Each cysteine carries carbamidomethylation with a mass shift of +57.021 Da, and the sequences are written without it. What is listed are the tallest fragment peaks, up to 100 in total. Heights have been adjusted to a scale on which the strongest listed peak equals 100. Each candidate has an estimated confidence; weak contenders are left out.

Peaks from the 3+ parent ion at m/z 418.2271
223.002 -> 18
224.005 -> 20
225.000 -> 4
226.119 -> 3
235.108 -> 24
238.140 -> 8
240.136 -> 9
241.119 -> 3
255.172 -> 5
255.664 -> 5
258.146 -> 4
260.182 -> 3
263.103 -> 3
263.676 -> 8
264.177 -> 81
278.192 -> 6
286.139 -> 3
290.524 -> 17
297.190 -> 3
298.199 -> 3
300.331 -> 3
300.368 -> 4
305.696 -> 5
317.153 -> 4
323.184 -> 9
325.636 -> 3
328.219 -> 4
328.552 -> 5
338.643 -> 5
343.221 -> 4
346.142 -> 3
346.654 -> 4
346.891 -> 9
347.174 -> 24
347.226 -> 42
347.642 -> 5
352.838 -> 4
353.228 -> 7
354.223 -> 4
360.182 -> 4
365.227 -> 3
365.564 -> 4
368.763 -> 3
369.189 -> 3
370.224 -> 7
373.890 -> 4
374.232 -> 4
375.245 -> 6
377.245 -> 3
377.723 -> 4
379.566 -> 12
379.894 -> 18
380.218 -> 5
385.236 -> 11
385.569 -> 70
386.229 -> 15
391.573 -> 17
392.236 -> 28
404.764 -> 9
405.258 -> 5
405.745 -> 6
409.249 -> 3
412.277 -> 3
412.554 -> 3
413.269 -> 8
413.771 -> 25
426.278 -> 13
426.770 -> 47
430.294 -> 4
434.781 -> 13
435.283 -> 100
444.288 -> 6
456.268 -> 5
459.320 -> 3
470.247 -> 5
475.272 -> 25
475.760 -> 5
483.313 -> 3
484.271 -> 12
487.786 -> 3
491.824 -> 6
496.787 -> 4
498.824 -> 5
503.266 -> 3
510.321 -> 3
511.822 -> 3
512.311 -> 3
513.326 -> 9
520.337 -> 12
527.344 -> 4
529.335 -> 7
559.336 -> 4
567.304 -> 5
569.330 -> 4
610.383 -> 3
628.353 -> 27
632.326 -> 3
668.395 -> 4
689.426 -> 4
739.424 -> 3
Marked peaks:
y3 +SR(+6.02)R(+6.02): 430.294
y4 +P: 527.344
y4^2: 264.177
y7^2 +PR(+6.02)T(+79.97): 484.271
y7^3: 323.184
y9^2 +GL: 569.330
b3 +DGL: 286.139
y3-18: 412.277
y3-17: 413.269
y4-17: 510.321
y4-18^2: 255.172
y4-17^2: 255.664
y5-98: 610.383
y5-98^2: 305.696
y7-98^2: 435.283
y7-18^2: 475.272
y7-17^2: 475.760
y8-98^2: 491.824
y9-98^2: 520.337
b6-98: 628.353
b9-98^2: 487.786
a3: 258.146
parent-98^3: 385.569
parent-17^3: 412.554
ID: DGLPR(+6.02)T(+79.97)PSR(+6.02)R(+6.02), probability 0.99
Formula: C29[13C]18H84N19O18P | Calculated monoisotopic mass: 1251.6583 Da | Intensity explained: 40% | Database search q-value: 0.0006 | From protein: Serine/arginine repetitive matrix protein 2 (SRRM2, Q9UQ35)

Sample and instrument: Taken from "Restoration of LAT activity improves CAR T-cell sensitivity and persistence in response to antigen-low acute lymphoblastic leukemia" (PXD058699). Derived from Homo sapiens. Sample details: strain: Jurkat (CD22BBz CAR clone) co-incubated with NALM6; material: cells; time: 15 min co-incubation; extract: phosphopeptides (TiO2 and Fe-NTA enrichment); fraction: high pH fraction 11. Digestion enzyme: trypsin. Note that the data were acquired on Q Exactive HF-X with HCD fragmentation.